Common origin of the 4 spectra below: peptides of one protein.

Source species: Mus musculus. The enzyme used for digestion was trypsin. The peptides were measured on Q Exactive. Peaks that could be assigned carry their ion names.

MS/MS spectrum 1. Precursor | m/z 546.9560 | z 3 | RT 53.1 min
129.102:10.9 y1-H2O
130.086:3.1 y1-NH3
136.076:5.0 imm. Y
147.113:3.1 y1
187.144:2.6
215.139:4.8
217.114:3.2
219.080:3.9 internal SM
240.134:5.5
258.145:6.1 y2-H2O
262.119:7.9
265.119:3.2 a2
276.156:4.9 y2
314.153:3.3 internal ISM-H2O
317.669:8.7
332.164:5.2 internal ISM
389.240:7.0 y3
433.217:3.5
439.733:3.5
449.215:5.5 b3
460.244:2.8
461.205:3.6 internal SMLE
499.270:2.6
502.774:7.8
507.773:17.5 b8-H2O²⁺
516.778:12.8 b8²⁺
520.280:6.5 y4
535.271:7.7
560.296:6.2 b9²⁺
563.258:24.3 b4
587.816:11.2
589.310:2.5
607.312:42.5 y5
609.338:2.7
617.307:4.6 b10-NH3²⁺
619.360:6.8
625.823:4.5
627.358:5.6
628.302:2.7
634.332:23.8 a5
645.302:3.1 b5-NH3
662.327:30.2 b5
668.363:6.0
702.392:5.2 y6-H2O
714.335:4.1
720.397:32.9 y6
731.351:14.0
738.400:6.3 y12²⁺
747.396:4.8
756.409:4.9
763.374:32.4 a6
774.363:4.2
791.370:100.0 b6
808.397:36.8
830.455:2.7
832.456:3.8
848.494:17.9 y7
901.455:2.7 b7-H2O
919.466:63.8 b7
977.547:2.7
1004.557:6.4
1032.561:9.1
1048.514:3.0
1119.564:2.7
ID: YERNVEKISMLEK
Estimated confidence: 99%
Also possible: none

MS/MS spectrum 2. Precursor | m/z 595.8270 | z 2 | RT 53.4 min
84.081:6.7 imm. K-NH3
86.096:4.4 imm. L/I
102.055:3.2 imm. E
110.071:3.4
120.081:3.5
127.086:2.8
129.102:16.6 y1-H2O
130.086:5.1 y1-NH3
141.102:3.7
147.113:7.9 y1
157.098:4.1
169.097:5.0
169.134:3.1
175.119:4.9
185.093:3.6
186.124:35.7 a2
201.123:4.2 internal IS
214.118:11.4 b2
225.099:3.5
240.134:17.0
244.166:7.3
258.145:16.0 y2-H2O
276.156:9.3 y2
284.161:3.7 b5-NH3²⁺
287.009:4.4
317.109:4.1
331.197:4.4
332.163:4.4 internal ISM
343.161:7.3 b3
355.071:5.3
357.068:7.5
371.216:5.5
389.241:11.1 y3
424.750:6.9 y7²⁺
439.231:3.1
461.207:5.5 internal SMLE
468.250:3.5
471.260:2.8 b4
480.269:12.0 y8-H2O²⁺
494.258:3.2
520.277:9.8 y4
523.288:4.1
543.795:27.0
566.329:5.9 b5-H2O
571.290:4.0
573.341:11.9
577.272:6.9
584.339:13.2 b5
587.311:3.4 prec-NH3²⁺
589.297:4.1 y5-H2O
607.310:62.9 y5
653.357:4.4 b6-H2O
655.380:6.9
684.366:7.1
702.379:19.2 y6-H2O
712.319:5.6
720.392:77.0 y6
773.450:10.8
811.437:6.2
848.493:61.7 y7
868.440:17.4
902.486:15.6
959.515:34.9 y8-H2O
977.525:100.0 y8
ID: NVEKISMLEK
Estimated confidence: 99%
Also possible: none

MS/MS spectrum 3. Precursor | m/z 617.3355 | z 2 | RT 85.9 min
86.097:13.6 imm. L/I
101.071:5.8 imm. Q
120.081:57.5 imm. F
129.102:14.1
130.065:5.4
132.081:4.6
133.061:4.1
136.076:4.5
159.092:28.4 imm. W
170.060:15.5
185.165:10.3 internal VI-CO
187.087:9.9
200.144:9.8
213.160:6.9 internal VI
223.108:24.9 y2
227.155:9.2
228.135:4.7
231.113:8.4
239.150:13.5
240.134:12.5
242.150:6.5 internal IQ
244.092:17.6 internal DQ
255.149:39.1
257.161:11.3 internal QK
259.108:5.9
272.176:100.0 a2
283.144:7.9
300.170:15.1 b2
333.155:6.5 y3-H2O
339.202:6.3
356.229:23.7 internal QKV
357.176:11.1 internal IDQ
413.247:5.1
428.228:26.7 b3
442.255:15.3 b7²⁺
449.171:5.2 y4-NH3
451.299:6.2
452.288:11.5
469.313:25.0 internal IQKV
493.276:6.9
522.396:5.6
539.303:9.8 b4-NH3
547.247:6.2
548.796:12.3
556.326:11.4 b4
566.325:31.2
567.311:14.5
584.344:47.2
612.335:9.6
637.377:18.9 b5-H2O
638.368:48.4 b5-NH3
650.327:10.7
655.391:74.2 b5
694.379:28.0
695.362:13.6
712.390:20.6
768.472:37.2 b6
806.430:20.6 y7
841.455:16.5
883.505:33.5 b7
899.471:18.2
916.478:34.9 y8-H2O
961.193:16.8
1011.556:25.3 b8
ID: WIQKVIDQFG
Estimated confidence: 99%
Also possible: none

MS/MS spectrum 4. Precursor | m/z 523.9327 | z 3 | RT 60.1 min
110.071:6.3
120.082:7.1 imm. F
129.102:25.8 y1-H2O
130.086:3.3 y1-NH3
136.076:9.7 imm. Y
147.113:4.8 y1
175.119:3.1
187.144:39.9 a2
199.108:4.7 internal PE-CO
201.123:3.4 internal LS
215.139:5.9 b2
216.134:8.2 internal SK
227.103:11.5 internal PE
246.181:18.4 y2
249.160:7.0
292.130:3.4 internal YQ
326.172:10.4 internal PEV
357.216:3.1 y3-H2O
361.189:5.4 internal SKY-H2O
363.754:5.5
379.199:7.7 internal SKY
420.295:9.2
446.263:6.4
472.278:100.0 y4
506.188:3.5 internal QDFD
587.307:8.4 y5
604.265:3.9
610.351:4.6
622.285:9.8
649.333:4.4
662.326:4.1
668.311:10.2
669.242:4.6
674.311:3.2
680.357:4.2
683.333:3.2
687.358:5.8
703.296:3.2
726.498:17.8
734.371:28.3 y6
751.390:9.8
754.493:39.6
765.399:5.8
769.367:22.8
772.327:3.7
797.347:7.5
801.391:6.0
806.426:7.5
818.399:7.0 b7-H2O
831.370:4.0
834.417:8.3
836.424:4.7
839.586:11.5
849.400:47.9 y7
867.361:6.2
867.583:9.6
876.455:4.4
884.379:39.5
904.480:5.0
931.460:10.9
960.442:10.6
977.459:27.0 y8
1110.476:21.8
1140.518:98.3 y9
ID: TLSKYQDFDPEVK
Estimated confidence: 99%
Also possible: none

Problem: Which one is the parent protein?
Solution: Prothrombin (F2, P19221).

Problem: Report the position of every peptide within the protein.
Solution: TLSKYQDFDPEVK (246-258), YERNVEKISMLEK (431-443), NVEKISMLEK (434-443), WIQKVIDQFG (609-618).

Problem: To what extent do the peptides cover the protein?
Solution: Sequence coverage is 6% (36 of 618 residues).